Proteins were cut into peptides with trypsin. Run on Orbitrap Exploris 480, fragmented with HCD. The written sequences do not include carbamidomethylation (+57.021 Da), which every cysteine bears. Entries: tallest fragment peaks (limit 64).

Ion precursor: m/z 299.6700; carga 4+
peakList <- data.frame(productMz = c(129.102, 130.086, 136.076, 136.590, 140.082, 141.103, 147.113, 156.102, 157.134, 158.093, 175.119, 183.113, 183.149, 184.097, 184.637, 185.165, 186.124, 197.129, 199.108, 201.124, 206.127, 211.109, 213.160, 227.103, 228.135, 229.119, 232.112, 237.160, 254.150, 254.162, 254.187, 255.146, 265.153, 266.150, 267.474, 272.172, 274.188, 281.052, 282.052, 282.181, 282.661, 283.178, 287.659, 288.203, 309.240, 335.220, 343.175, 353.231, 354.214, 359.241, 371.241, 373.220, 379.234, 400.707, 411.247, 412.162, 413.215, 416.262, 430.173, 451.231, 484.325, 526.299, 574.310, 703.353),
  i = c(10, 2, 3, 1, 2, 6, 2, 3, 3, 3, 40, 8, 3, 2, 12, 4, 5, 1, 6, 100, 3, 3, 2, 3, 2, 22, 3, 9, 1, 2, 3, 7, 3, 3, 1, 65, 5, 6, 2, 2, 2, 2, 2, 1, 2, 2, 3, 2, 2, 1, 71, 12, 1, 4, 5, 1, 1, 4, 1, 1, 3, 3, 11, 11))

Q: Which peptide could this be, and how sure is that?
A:
1) GKPLPEYHVR, 0.99

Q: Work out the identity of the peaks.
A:
136.076  imm. Y
158.093  y1-NH3
175.119  y1
186.124  b2
206.127  y3++
266.150  b3-NH3
267.474  y6+++
274.188  y2
283.178  b3
287.659  y4++
343.175  y5-H2O++
379.234  b4-NH3
400.707  y6++
411.247  y3
574.310  y4
703.353  y5

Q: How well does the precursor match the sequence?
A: Theoretical m/z 299.6700; mass error 0.0 ppm.

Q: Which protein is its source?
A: DNA-dependent protein kinase catalytic subunit (PRKDC, P78527), residues 3709 to 3718.